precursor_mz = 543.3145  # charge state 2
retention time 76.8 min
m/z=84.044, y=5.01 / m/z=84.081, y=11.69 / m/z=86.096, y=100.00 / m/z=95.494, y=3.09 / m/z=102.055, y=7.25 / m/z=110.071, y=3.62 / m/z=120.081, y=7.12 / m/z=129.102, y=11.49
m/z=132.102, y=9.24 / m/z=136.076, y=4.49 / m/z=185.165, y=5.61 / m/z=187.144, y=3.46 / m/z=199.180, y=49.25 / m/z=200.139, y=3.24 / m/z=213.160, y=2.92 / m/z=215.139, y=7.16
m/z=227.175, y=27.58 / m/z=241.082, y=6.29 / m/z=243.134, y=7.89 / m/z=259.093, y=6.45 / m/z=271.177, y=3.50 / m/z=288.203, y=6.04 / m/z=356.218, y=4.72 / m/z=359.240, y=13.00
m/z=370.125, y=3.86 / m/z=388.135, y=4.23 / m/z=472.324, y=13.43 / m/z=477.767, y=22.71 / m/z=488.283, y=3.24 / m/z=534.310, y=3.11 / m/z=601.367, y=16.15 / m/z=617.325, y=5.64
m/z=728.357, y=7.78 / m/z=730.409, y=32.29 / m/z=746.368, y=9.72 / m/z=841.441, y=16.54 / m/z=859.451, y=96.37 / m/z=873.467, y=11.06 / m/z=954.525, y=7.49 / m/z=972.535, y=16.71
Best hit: LLEEELARL [very strong]
Mods: none; Formula: C48H84N12O16; Precursor mass error: +1.5 ppm; Explained intensity: 84%; Bonds covered: 8 of 8; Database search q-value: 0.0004; Species: Homo sapiens; Stretches of unproven order: none
Peak annotations:
ion	m/z
Imm-E-H2O	84.044
Imm-L/I	86.096
Imm-E	102.055
y1	132.102
a2	199.180
int. LE-CO	215.139
b2	227.175
int. EE-H2O	241.082
int. LE	243.134
int. EE	259.093
y2-NH3	271.177
y2	288.203
b3	356.218
y3	359.240
int. EEE-H2O	370.125
int. EEE	388.135
y4	472.324
b8(2+)	477.767
parent-H2O(2+)	534.310
y5	601.367
y6	730.409
y7-H2O	841.441
y7	859.451
b8	954.525
y8	972.535

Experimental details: The sample was prepared from Homo sapiens. Recorded for this sample: run type: fraction series; strain: SK-N-MC expressing HLA-A*02:01; material: cells; health: Ewing sarcoma; treatment: interferon gamma; dose: 100 IU/mL; time: 24 h; extract: HLA class I peptides (bb7.2 immunoprecipitation); fraction: 7. Enzyme: none (no digestion step). These are HCD spectra acquired on Orbitrap Fusion.